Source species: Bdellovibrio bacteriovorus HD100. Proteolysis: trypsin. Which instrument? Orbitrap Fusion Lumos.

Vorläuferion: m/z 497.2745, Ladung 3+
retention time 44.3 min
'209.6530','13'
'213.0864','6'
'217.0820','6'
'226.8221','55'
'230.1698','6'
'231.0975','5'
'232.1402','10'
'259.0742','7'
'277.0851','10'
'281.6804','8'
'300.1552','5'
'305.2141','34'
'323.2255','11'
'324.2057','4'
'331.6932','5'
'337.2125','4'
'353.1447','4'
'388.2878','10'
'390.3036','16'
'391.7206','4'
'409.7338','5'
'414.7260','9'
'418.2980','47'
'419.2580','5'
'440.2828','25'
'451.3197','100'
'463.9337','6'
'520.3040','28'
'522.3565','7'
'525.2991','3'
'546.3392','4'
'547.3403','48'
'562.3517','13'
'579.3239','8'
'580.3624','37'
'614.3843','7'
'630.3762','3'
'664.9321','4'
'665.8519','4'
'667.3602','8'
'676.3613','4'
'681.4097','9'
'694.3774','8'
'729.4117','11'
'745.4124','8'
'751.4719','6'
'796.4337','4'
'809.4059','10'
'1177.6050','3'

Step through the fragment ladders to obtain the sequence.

The precursor ion at m/z 497.2745 carries charge 3+, so its neutral mass is 1488.802 Da.

y series, C-terminal residue first, counted from water plus a proton (19.018):
y1 451.3197: +432.3019 = K(+304.21)
y2 580.3624: +129.0427 = E
y3 681.4097: +101.0473 = T
y4 796.4337: +115.0240 = D
Mass difference, last y ion to MH+: 693.38 = a gap of unknown composition

b series, read from the N-terminus, starting from a proton (1.007):
b1 418.2980: +417.2907 = L/I with the terminal +304.21
b2 547.3403: +129.0423 = E
b3 694.3774: +147.0371 = M(+15.99)
b4 809.4059: +115.0285 = D
Spacing between the final b ion and MH+ minus water: 662.39 = a gap of unknown composition

Result: [TMTpro]-IEM[Oxidation]DTEK[TMTpro], 1488.799 Da (calculated). Caveat: nothing in these steps tells L from I.

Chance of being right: 99%
Ions assigned:
213.0864 TE-H2O internal
217.0820 DT internal
231.0975 TE internal
259.0742 EM[Oxidation]-H2O internal
277.0851 EM[Oxidation] internal
281.6804 y2-H2O++
305.2141 cleaved tag
390.3036 a1+
418.2980 b1+
451.3197 y1+
547.3403 b2+
562.3517 y2-H2O+
580.3624 y2+
630.3762 b3-CH4SO+
676.3613 b3-H2O+
681.4097 y3+
694.3774 b3+
796.4337 y4+
809.4059 b4+